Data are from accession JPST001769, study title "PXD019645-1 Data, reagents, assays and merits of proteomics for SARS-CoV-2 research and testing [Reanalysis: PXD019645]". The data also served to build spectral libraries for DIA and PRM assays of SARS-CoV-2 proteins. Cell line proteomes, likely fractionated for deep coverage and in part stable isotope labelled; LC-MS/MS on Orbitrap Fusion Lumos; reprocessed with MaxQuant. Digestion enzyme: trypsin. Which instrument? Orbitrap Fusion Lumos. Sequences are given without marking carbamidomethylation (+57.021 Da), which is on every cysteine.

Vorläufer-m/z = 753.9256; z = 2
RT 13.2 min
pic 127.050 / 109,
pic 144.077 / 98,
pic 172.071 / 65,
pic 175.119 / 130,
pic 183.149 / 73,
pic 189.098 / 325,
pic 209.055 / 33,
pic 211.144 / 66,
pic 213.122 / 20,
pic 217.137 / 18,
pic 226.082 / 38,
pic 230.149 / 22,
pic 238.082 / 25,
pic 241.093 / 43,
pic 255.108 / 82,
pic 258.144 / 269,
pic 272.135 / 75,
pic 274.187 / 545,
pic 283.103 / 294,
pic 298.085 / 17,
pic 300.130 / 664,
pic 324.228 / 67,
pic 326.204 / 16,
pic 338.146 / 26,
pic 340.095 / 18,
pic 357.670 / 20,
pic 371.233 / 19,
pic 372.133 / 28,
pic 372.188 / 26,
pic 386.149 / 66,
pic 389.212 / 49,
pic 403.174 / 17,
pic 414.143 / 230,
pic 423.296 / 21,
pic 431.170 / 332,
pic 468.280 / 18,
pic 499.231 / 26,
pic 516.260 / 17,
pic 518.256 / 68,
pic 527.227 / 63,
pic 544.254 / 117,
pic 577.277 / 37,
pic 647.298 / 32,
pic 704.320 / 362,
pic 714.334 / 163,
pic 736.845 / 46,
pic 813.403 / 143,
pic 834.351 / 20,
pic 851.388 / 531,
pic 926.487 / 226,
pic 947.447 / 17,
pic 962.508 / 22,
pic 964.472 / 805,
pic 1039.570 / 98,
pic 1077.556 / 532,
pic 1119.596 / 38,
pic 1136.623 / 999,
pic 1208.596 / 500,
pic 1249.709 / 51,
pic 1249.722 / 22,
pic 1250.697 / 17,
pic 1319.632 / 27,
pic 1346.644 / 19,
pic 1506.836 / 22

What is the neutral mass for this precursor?
1505.837 Da, where the mass equals 2 times (m/z − 1.00728).

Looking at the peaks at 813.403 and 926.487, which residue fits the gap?
gap=113.084; residue=leucine or isoleucine (L/I); residue mass=113.084

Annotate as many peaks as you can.
b2-H2O (127.05); y1 (175.12); a3 (230.15); b3 (258.14); internal-ILP (324.23); internal-PILV (423.30); b5 (468.28); y4 (577.28); y5 (714.33); y6 (813.40); y7 (926.49); y8 (1039.57); y9-NH3 (1119.60); y9 (1136.62); y10 (1249.71); precursor (1506.84)

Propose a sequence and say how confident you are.
1. SGILPILVHCLER (0.99)

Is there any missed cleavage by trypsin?
None were missed.

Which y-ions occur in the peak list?
y1, y4, y5, y6, y7, y8, y9 and y10.